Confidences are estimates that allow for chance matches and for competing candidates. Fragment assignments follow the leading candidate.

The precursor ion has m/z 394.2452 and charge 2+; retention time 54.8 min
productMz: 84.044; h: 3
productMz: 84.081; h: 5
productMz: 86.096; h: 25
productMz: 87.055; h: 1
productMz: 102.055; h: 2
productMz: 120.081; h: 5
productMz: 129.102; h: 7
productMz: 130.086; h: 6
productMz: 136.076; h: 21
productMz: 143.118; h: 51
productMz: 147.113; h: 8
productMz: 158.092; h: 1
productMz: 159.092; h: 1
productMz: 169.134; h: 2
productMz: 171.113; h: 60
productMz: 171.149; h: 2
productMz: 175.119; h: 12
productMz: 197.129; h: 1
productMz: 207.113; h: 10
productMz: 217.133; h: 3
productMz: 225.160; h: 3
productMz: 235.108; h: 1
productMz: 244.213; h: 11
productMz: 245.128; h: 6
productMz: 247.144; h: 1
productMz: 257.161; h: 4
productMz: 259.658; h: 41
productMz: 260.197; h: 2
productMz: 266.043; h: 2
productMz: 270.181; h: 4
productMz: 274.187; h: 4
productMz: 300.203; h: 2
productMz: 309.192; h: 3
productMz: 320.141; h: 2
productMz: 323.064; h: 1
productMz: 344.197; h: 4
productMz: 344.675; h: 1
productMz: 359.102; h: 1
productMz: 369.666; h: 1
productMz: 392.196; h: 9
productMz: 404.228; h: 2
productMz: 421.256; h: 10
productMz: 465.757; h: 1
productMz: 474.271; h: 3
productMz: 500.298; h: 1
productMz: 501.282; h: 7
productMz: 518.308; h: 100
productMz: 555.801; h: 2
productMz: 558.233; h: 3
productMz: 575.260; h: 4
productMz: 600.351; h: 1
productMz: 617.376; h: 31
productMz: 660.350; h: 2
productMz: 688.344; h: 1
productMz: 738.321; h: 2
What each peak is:
  120.081 Imm-F
  143.118 a2
  158.092 y1-NH3
  169.134 int. VP-CO
  171.113 b2
  175.119 y1
  197.129 int. VP
  217.133 int. PF-CO
  245.128 int. PF
  247.144 int. FV
  257.161 y2-NH3
  259.658 y4 2+
  270.181 b3
  274.187 y2
  309.192 y5 2+
  344.197 int. VPF
  404.228 y3-NH3
  421.256 y3
  500.298 y4-H2O
  501.282 y4-NH3
  518.308 y4
  600.351 y5-NH3
  617.376 y5
Proposed peptide: AVVPFVR (prob. 99%)
Modified residues: none
Error: +0.8 ppm
Share of listed intensity explained: 71%
Bonds covered: 5 of 6
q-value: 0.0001
From protein: TNase-like domain-containing protein (EHI_005150, C4M0A8)
Protein positions: 108-114
Species: Entamoeba histolytica
Precursor neutral mass: 786.476 Da

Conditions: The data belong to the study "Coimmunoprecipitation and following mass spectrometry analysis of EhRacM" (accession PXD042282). The specimen is from Entamoeba histolytica HM-1:IMSS. Recorded for this sample: strain: HM-1:IMSS; material: trophozoites; genotype: HA-EhRacM overexpression; treatment: DSP crosslinking; medium: BIS medium; extract: anti-HA co-immunoprecipitation eluate. The proteins underwent trypsin digestion. Data acquired on Orbitrap Fusion Lumos.